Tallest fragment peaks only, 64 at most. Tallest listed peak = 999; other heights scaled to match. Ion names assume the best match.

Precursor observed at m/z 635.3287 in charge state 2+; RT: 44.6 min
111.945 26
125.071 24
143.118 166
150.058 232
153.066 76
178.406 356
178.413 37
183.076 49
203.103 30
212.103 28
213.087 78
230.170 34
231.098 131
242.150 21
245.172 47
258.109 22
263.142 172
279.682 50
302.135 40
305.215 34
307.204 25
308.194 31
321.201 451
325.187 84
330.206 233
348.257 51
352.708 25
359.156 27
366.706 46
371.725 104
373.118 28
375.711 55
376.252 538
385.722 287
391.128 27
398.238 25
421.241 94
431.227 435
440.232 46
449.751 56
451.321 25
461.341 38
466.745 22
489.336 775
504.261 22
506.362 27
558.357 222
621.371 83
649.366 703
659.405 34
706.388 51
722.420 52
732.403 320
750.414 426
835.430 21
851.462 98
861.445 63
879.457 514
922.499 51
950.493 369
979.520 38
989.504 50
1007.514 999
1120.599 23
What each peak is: 1007.514 = b7 | 489.336 = b2 | 649.366 = b3 | 376.252 = b1 | 879.457 = b5 | 750.414 = b4 | 950.493 = b6 | 732.403 = b4-H2O | 150.058 = y1 | 263.142 = y2 | 231.098 = int TE | 851.462 = a5 | 621.371 = a3 | 213.087 = int TE-H2O | 861.445 = b5-H2O | 722.420 = a4 | 922.499 = a6 | 348.257 = a1 | 989.504 = b7-H2O | 302.135 = int TEA | 461.341 = a2 | 979.520 = a7 | 305.215 = tag ion | 203.103 = int TE-CO | 373.118 = int C(+57.02)TE-H2O | 391.128 = int C(+57.02)TE | 359.156 = int TEAG | 1120.599 = b8 | 258.109 = int EAG | 242.150 = int AGL
Matches:
1) (+304.21)-AIC(+57.02)TEAGLM - very high
Modified residues: a TMTpro tag on the N-terminus and carbamidomethylation on C3
Formula: C47[13C]7H93N11[15N]2O17S2
Precursor error: -0.1 ppm
Share of listed intensity explained: 65%
Bonds covered: 8 of 8
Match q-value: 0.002
Protein: 26S proteasome regulatory subunit 4 (PSMC1, P62191)
Location: 397-405
Protein's organism: Homo sapiens
Precursor neutral mass: 1268.643 Da
Order taken from the database: none

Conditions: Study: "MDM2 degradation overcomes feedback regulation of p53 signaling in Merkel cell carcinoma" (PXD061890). The sample is from Homo sapiens. Proteins were cut into peptides with trypsin. Fragmentation by HCD; spectra measured on Orbitrap Fusion Lumos.